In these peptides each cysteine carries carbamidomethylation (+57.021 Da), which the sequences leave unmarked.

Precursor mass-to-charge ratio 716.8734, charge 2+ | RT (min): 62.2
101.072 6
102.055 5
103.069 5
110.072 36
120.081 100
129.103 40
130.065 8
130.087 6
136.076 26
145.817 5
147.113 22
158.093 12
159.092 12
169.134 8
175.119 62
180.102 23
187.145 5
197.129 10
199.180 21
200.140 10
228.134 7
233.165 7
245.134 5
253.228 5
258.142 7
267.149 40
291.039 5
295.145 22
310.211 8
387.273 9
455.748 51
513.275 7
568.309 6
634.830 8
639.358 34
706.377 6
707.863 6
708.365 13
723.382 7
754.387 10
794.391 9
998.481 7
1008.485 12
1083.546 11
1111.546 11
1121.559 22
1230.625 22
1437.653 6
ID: FFLDRDGFLFR
P(correct): 90%
Alternatives: FFIDRDGFLFR (5%)
Formula: C70H97N17O16
Theoretical neutral mass: 1431.7299 Da
Order not shown by the fragments: L3-D4, G7-F8
Fragment matches (top candidate): 120.081: imm(F), 158.093: y1-NH3, 175.119: y1, 267.149: a2, 295.145: b2, 455.748: y7²⁺, 634.830: y10-NH3²⁺, 639.358: y5, 707.863: precursor-H2O²⁺, 708.365: precursor-NH3²⁺, 754.387: y6, 794.391: b6, 998.481: b8, 1008.485: y8-NH3, 1111.546: b9, 1121.559: y9-NH3

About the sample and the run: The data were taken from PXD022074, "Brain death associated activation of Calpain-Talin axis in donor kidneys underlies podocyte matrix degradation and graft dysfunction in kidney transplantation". The sample under study is from Homo sapiens. Recorded for this sample: run type: fraction series; material: kidney cortex biopsy, pooled; fraction: gel slice 16. Enzymatic digestion was performed using trypsin. MS used: Q Exactive HF.